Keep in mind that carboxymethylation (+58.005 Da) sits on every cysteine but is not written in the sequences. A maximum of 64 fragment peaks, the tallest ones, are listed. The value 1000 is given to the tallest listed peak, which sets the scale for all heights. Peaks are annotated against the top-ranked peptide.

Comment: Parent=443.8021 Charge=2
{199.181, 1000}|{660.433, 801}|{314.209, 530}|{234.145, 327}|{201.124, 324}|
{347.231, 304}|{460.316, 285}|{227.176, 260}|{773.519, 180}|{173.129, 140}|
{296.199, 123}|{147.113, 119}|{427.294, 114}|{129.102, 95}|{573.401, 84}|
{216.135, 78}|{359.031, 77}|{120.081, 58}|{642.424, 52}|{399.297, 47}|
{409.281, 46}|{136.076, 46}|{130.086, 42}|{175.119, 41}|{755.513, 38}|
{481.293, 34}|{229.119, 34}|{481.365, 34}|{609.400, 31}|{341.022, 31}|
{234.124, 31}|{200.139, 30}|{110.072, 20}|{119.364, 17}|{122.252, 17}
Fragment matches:
129.102: y1-H2O
130.086: y1-NH3
147.113: y1
173.129: int. LS-CO
199.181: a2
201.124: int. LS
216.135: y2-H2O
227.176: b2
234.145: y2
296.199: b3-H2O
314.209: b3
347.231: y3
399.297: a4
409.281: b4-H2O
427.294: b4
460.316: y4
573.401: y5
642.424: y6-H2O
660.433: y6
755.513: y7-H2O
773.519: y7
Top hit: LLSILLSK
Match confidence: 0.98
Alternative assignments: nothing close
Mods: none
Bonds covered: 7 of 7
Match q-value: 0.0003
Precursor neutral mass: 885.590 Da
Order not shown by the fragments: none

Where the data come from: The origin of the sample is Homo sapiens. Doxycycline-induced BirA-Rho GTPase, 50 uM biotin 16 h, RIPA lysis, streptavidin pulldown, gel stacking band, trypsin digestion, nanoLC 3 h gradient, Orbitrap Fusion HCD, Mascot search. Recorded for this sample: material: immortalized podocytes, streptavidin pulldown; treatment: BioID bait Cdc42; genotype: wild type. The protease used was trypsin. For these measurements the instrument was Orbitrap Fusion.